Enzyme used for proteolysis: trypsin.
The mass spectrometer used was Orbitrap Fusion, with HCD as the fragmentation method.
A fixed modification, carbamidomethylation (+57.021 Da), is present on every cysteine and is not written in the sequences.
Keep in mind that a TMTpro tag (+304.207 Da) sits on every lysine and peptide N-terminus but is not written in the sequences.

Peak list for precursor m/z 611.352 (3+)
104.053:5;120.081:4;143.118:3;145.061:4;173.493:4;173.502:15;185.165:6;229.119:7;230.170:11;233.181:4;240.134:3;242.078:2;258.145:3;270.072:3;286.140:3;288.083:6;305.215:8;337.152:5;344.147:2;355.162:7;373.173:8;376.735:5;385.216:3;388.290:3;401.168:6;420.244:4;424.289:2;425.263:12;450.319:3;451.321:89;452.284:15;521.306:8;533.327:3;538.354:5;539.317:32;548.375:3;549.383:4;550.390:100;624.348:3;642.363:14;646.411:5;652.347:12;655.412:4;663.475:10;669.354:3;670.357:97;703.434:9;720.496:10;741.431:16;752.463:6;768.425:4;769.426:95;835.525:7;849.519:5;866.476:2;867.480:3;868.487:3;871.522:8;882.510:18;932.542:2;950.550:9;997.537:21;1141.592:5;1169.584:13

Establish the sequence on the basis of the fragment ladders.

The 3+ precursor at m/z 611.352 corresponds to a neutral mass of 1831.034 Da.

The y series is read from the C-terminus and starts from water plus a proton (19.018):
y1 451.321: +432.303 = K(+304.21)
y2 550.390: +99.069 = V
y3 663.475: +113.085 = L/I
y4 720.496: +57.021 = G
y5 835.525: +115.029 = tentatively D
y6 950.550: +115.025 = D
Step from the last y ion to MH+: 881.49 = a gap, left open

Beginning at a proton (1.007), read the b ions from the N-terminus:
b1 452.284: +451.277 = F with the terminal +304.21
b2 539.317: +87.033 = S
b3 670.357: +131.040 = M
b4 769.426: +99.069 = V
b5 882.510: +113.084 = L/I
b6 997.537: +115.027 = D
b8 1169.584: +172.047 = tentatively D + G, order unknown
Interval from the last b ion to the full peptide (MH+ less H2O): 644.45 = a gap, left open

Sequence with mass gaps: FSMVLD[115.029 Da]GLVK. L is written for L/I.

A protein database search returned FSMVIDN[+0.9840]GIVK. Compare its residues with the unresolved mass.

115.029 = N[+0.9840] (calculated 115.027)
The peptide's calculated mass is 1831.041 Da.

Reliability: confident
Marked peaks: 104.053: imm. M, 120.081: imm. F, 229.119: int(ID), 286.140: int(N[+0.9840]GI), 288.083: int(DN[+0.9840]G), 305.215: cleaved tag, 344.147: int(IDN[+0.9840]), 401.168: int(IDN[+0.9840]G), 424.289: a1+, 451.321: y1+, 452.284: b1+, 521.306: b2-H2O+, 539.317: b2+, 550.390: y2+, 642.363: a3+, 652.347: b3-H2O+, 663.475: y3+, 670.357: b3+, 720.496: y4+, 741.431: a4+, 769.426: b4+, 835.525: y5+, 882.510: b5+, 932.542: y6-H2O+, 950.550: y6+, 997.537: b6+, 1141.592: a8+, 1169.584: b8+